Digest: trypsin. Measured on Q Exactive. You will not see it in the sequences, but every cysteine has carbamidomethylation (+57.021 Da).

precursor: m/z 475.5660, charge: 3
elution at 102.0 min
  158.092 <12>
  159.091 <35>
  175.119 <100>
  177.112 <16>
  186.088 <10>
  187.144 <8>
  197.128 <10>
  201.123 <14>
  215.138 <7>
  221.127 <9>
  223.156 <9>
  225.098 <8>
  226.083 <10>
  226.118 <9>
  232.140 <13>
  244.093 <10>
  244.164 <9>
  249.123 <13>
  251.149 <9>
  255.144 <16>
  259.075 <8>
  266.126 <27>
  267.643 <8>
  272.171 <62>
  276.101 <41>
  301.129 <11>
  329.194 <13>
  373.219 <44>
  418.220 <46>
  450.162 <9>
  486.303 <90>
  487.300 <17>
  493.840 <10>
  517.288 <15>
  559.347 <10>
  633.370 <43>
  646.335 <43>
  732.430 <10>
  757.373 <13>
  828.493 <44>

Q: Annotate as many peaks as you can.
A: 158.092 -> y1-NH3, 175.119 -> y1, 187.144 -> internal LT-CO, 197.128 -> internal LT-H2O, 215.138 -> internal LT, 226.083 -> internal NE-H2O, 244.093 -> internal NE, 255.144 -> y2-NH3, 259.075 -> b2-NH3, 272.171 -> y2, 276.101 -> b2, 373.219 -> y3, 450.162 -> b4, 486.303 -> y4, 633.370 -> y5

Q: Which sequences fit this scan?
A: M[Oxidation]QSSVNEFLTPR, 0.99
Likely co-fragmented peptide: AGHISSVQEVWGR [z=3] - 232.140 -> y2, 266.126 -> b3, 418.220 -> y3, 517.288 -> y4, 646.335 -> y5